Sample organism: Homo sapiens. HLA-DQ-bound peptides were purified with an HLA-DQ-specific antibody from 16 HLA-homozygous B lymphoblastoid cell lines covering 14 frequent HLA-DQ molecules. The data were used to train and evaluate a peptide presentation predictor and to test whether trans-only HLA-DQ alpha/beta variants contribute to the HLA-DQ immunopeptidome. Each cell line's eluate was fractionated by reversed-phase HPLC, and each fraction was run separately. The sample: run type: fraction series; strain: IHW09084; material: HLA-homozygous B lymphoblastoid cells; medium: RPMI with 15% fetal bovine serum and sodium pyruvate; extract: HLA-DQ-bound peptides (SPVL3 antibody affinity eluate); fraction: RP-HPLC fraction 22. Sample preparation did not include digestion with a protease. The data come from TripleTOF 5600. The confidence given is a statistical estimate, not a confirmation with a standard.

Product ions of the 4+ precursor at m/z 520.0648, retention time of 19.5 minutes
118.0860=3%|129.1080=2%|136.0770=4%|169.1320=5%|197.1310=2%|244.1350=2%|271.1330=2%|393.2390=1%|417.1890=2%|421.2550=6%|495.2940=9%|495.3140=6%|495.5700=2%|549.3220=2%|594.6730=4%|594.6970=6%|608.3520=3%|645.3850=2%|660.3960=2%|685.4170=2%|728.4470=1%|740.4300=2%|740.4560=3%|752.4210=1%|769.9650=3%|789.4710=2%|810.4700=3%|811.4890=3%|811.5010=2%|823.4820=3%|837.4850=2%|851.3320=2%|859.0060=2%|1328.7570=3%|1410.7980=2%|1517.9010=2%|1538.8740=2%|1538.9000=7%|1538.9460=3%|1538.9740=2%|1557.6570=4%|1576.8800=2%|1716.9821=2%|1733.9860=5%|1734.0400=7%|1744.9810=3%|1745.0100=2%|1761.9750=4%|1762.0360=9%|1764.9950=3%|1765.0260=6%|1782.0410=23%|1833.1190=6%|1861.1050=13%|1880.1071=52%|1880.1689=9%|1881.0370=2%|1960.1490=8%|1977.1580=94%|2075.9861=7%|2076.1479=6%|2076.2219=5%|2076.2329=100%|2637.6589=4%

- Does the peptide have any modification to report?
  None to report.

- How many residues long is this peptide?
  The peptide is 19 residues long.

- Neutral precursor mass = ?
  2076.230 Da; that is (m/z − 1.00728) times 4.

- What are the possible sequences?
  VPVSRPILTFRAPRAQAVV (very high, 99%)

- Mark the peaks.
  y1 = 118.0860, a2 = 169.1320, b2 = 197.1310, y18^4 = 495.2940, y10-NH3^2 = 549.3220, y16^3 = 594.6970, y11^2 = 608.3520, b12-H2O^2 = 660.3960, y7 = 740.4300, y14^2 = 769.9650, y8 = 811.4890, y12 = 1328.7570, y14 = 1538.9000, y16-NH3 = 1765.0260, y16 = 1782.0410, b17 = 1861.1050, b18 = 1960.1490